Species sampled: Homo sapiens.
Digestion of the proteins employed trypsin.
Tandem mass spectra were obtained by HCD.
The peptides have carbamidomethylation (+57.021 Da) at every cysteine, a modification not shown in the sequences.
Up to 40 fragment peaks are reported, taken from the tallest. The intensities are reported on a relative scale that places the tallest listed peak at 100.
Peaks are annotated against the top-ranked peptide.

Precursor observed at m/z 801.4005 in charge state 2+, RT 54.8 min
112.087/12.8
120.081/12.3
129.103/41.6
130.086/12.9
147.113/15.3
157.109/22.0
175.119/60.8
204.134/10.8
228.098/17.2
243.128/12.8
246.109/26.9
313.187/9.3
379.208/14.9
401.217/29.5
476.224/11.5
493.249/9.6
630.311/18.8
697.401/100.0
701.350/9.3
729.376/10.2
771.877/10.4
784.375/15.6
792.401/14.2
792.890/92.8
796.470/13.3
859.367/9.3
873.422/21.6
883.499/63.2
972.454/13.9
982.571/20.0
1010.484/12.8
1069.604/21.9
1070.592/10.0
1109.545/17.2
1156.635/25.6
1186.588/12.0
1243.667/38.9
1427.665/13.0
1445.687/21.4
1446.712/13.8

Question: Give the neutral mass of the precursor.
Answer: The expression (m/z − 1.00728) × 2 evaluates to 1600.786 Da.

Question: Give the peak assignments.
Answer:
ion	m/z
y(1) +R	175.119
y(3) +GF	379.208
y(4) +N	493.249
y(6) +HV	729.376
y(11)	1186.588
y(13) +MQ	1445.687
b(8)	873.422
b(9) +H	1010.484
b(10) +V	1109.545
b(13) +NGF	1427.665
y(1)-H2O	157.109
y(4)-NH3	476.224
b(7)-H2O	784.375
parent-H2O++	792.401
parent-NH3++	792.890
imm(R-NH3)	112.087
imm(F)	120.081

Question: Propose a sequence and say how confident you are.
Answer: RMQGSLEAHVNGFR
Probability correct: 0.99

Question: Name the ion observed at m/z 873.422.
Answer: For m/z 873.422, the assignment is b(8): the first 8 residues (RMQGSLEA), charge 1+.